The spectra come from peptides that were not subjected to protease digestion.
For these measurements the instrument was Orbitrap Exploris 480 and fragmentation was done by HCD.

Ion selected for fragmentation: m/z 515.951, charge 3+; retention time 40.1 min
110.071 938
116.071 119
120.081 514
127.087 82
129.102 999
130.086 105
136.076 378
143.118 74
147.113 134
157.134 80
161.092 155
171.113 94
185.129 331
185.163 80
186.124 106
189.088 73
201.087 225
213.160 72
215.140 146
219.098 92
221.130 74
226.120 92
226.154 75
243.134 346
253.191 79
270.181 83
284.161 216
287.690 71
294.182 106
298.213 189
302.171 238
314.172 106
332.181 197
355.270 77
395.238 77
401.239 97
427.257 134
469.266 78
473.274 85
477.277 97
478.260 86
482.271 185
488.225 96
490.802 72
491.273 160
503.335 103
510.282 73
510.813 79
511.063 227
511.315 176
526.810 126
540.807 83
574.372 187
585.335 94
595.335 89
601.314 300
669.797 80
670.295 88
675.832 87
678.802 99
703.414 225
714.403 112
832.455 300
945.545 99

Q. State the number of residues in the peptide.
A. 14 residues in total.

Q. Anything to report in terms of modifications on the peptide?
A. No reportable modification.

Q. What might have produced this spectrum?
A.
1. GGNKMIIEEAKRSL, probability 0.99

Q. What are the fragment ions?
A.
m/z 287.69: y5++
m/z 473.27: y8++
m/z 488.23: b5
m/z 503.34: y4
m/z 510.28: precursor-NH3+++
m/z 574.37: y5
m/z 595.34: y10++
m/z 601.31: b6
m/z 703.41: y6
m/z 714.40: b7
m/z 832.46: y7
m/z 945.55: y8

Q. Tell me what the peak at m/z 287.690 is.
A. The signal at m/z 287.690 corresponds to y5++, namely the last 5 residues (AKRSL), charge 2+.